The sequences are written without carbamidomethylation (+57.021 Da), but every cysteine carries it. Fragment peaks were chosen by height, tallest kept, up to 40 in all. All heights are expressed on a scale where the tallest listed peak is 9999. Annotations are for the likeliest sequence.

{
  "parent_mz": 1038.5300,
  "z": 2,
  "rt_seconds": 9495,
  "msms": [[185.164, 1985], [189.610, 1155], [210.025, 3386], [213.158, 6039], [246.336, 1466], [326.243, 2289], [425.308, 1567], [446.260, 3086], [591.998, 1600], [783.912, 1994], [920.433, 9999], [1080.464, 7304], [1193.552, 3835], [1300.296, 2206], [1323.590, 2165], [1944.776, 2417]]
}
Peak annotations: 185.164 (a2), 213.158 (b2), 326.243 (b3), 425.308 (b4), 446.260 (y4), 920.433 (y8), 1080.464 (y9), 1193.552 (y10)
Call: VIIVESLELCPDFDGLEK - 90%
Molecular formula: C93H150N20O31S; Intensity explained: 69%; Bonds covered: 7 of 17; Protein: UAE_UbL domain-containing protein (CELE_Y71F9AL.12, A0A4V0IJP4); Precursor neutral mass: 2075.045 Da

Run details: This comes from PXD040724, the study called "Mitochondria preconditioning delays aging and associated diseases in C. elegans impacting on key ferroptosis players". Taxonomy: Caenorhabditis elegans. Sample details: material: whole worms; extract: tryptic digest of worm lysate. Digestion protease: trypsin. The data come from Q Exactive.